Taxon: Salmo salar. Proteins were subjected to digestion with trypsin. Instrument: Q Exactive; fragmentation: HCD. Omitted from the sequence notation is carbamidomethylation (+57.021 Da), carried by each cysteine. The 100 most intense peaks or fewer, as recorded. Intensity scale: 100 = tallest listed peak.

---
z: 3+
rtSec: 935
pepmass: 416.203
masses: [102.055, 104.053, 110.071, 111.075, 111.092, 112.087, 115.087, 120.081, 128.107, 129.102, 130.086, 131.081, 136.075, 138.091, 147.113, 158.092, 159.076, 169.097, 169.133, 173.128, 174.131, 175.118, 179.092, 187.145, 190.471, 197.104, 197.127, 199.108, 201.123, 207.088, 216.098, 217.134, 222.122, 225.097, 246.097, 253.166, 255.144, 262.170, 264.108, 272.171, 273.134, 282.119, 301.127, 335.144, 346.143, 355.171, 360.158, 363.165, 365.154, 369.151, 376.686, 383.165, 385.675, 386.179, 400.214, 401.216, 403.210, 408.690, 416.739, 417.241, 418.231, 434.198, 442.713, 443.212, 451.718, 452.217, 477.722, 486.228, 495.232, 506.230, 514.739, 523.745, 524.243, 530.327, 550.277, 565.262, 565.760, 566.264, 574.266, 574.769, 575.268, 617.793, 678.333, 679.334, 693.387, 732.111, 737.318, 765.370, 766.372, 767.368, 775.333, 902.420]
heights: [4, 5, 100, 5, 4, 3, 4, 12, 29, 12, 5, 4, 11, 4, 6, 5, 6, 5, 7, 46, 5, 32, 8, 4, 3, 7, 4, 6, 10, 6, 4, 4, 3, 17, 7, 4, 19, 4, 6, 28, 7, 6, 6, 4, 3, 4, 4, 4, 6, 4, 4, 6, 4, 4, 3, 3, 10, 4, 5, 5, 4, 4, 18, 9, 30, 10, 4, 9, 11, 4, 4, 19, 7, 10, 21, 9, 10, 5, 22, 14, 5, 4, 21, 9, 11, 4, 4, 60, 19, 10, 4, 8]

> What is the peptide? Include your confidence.
VTGSHSQFMPR
Estimated probability: 99%

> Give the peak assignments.
104.053 immonium M, 110.071 immonium H, 111.075 immonium H+i, 112.087 immonium R-NH3, 120.081 immonium F, 131.081 internal TG-CO, 158.092 y1-NH3, 159.076 internal TG, 173.128 a2, 174.131 a2+i, 175.118 y1, 197.104 internal SH-CO, 201.123 b2, 207.088 internal SH-H2O, 216.098 internal SQ, 225.097 internal SH, 255.144 y2-NH3, 264.108 internal GSH-H2O, 272.171 y2, 282.119 internal GSH, 363.165 internal SQF, 369.151 internal GSHS, 383.165 internal TGSH, 403.210 y3, 442.713 y7-H2O^2, 443.212 y7-H2O^2+i, 451.718 y7^2, 452.217 y7^2+i, 486.228 y8-H2O^2, 495.232 y8^2, 514.739 y9-H2O^2, 523.745 y9^2, 524.243 y9^2+i, 550.277 y4, 565.262 y10-H2O^2, 565.760 y10-NH3^2, 566.264 y10-NH3^2+i, 574.266 y10^2, 574.769 y10^2+i, 575.268 y10^2+2i, 678.333 y5, 679.334 y5+i, 765.370 y6, 766.372 y6+i, 902.420 y7

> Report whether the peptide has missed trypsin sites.
No, none.